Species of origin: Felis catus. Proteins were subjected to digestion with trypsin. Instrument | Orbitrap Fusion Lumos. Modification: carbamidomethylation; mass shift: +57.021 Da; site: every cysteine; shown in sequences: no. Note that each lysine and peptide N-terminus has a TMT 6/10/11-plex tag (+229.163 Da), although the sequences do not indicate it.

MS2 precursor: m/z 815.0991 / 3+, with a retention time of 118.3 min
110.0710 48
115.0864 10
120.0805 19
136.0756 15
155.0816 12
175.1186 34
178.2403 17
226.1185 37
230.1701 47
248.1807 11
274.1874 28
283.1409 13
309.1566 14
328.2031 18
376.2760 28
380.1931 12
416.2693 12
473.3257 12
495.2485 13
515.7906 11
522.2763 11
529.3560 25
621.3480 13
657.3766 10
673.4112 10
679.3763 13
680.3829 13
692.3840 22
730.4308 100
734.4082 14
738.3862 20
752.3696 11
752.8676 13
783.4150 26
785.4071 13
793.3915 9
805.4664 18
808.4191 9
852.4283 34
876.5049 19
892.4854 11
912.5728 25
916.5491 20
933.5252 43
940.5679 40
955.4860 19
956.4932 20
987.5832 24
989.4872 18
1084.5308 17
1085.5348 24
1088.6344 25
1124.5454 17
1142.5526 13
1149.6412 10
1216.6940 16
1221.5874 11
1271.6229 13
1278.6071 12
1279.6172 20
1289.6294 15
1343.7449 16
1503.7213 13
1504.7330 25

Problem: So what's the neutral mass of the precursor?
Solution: With 1.00728 as the proton mass, (m/z − 1.00728) × 3 = 2442.275 Da.

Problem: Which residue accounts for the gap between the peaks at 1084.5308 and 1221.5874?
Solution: It works out to 137.0566, which fits histidine (H) (residue mass 137.0589).

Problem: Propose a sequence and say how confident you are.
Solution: SVLSGGPLPQGHEFELYEVR [firm, 99%]

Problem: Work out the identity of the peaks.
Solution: H immonium (110.0710), F immonium (120.0805), Y immonium (136.0756), y1 (175.1186), intact tag (230.1701), y2 (274.1874), int(PQG) (283.1409), b2 (416.2693), b3 (529.3560), b5 (673.4112), y5 (679.3763), b12^2 (680.3829), b6 (730.4308), y12^2 (752.3696), y12^2 13C (752.8676), y6 (808.4191), a8 (912.5728), b8 (940.5679), y7 (955.4860), y7 13C (956.4932), y8 (1084.5308), y9 (1221.5874), y10 (1278.6071), y12 (1503.7213)

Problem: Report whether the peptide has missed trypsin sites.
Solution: Missed sites: 0.

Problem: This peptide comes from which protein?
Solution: Alpha-carbonic anhydrase domain-containing protein (PISD, A0ABI7WBT4), residues 203 to 222.

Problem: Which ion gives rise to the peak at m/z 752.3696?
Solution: m/z 752.3696 corresponds to y12^2, i.e. the last 12 residues (PQGHEFELYEVR), charge 2+.